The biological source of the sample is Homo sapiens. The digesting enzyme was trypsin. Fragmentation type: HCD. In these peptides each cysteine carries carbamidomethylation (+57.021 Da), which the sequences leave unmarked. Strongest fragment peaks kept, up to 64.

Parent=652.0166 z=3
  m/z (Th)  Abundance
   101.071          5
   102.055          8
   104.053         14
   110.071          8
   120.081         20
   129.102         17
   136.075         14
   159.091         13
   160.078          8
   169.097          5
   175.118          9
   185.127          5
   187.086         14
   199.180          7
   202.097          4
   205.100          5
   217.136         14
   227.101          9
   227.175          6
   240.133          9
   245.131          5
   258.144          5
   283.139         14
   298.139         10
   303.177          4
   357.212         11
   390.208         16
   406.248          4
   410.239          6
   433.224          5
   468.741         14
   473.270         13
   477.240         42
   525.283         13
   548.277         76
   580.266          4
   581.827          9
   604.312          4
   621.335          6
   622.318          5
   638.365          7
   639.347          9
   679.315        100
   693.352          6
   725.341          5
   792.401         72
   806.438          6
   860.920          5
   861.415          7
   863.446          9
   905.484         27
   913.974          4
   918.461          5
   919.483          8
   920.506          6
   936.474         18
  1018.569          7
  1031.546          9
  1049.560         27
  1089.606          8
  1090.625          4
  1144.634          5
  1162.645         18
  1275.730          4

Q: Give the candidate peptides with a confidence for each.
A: EKVPANPEALLLMASSQR
Certainty: high, 99%

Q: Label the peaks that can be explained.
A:
- y6, 679.315
- y5, 548.277
- y7, 792.401
- y4, 477.240
- b10, 1049.560
- y8, 905.484
- b9, 936.474
- b11, 1162.645
- y3, 390.208
- internal-LM-CO, 217.136
- M immonium, 104.053
- internal-PAN, 283.139
- b9 2+, 468.741
- b10 2+, 525.283
- b3, 357.212
- internal-PEA, 298.139
- y1, 175.118
- internal-PE, 227.101
- b10-H2O, 1031.546
- b6, 639.347
- b11 2+, 581.827
- b2-H2O, 240.133
- a1, 102.055
- y10, 1089.606
- y9, 1018.569
- b12 2+, 638.365
- internal-LL-CO, 199.180
- internal-LL, 227.175
- b6-H2O, 621.335
- b9-H2O, 918.461
- b6-NH3, 622.318
- b11-H2O, 1144.634
- internal-LM, 245.131
- b8 2+, 433.224
- Q immonium, 101.071
- internal-PA, 169.097
- internal-AL, 185.127
- b2, 258.144
- b12, 1275.730
- internal-PANPEA, 580.266
- y2, 303.177